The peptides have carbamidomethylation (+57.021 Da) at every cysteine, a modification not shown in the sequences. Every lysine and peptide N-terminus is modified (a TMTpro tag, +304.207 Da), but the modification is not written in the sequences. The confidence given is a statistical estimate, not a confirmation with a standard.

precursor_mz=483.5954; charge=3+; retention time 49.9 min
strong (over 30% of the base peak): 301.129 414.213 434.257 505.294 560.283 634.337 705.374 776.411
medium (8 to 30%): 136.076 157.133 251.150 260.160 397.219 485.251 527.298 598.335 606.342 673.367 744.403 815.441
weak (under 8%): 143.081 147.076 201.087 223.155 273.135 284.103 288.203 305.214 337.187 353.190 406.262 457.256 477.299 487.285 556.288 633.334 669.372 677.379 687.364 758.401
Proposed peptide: EAEAAIYHLQ (firm, 99%)
Modifications: only the fixed ones
Molecular formula: C59[13C]7H102N14[15N]2O20
Error: +0.8 ppm
Share of listed intensity explained: 92%
Backbone bonds with an ion: 9 of 9
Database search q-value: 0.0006
From protein: Pyruvate kinase PKM (Pkm, P52480)
Protein positions: 384-393
Taxon: Mus musculus
Measured neutral mass: 1447.764 Da
Termini: one end was not made by the enzyme
Order not shown by the fragments: none
Marked peaks: Y immonium = 136.076, int. AA = 143.081, y1 = 147.076, int. AE = 201.087, int. HL-CO = 223.155, int. HL = 251.150, y2 = 260.160, int. YH-CO = 273.135, int. YH = 301.129, cleaved tag = 305.214, y5++ = 337.187, y3 = 397.219, a1 = 406.262, int. IYH = 414.213, b1 = 434.257, a2 = 477.299, int. AIYH = 485.251, b2-H2O = 487.285, b2 = 505.294, int. IYHL = 527.298, y4 = 560.283, a3 = 606.342, b3 = 634.337, y5 = 673.367, a4 = 677.379, b4-H2O = 687.364, b4 = 705.374, y6 = 744.403, b5-H2O = 758.401, b5 = 776.411, y7 = 815.441

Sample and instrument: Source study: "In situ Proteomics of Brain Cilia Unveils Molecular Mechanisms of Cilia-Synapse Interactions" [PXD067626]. The biological material was derived from Mus musculus. The sample: extract: streptavidin-enriched biotinylated proteins; fraction: fraction 3. The proteins were cleaved with trypsin. Fragmented using HCD.